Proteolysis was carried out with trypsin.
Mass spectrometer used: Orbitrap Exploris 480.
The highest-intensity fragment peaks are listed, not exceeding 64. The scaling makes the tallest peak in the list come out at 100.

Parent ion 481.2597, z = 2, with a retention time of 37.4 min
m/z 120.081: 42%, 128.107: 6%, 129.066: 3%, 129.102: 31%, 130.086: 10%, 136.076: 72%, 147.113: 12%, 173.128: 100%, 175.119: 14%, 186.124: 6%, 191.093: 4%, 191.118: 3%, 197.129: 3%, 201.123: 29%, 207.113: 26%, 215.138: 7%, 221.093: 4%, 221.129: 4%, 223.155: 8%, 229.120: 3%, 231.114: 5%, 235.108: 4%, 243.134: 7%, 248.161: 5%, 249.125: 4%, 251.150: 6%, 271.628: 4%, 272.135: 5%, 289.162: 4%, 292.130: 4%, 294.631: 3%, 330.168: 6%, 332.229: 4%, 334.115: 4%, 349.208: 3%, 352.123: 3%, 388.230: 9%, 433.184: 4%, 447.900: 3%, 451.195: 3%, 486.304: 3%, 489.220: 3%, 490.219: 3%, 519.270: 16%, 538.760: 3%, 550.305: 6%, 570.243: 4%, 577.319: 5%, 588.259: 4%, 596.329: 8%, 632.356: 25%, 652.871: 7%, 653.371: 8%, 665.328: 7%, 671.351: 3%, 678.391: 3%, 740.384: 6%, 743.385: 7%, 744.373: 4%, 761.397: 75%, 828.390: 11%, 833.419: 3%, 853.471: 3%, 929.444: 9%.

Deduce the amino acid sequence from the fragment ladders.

Neutral precursor mass: 960.505 Da, from m/z 481.2597 at charge 2+.

y ions read from the C-terminal end; the starting point is water plus a proton (19.018):
y1 175.119: +156.101 = R
y2 289.162: +114.043 = N
y3 388.230: +99.068 = V
y4 519.270: +131.040 = M
y5 632.356: +113.086 = L/I
y6 761.397: +129.041 = E
From the final y ion to the whole peptide (MH+): 200.12 = a gap, perhaps L/I + S, or T + V

Start at 1.007 (a proton) and follow the b series from the N-terminus:
b2 201.123: +200.116 = a gap, perhaps L/I + S, or T + V
b3 330.168: +129.045 = E

Together the steps give <gap 200.116>ELMVNR, with each open stretch written as its mass. I and L are not distinguished.

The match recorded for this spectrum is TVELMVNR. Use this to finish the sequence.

- TV: calculated 200.116, observed 200.116
The peptide's calculated mass is 960.506 Da.

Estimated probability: 99%
Labelled peaks:
173.128 a_2
175.119 y_1
201.123 b_2
215.138 int EL-CO
229.120 int VE
231.114 int MV
243.134 int EL
272.135 y_2-NH3
289.162 y_2
330.168 b_3
388.230 y_3
519.270 y_4
632.356 y_5
743.385 y_6-H2O
744.373 y_6-NH3
761.397 y_6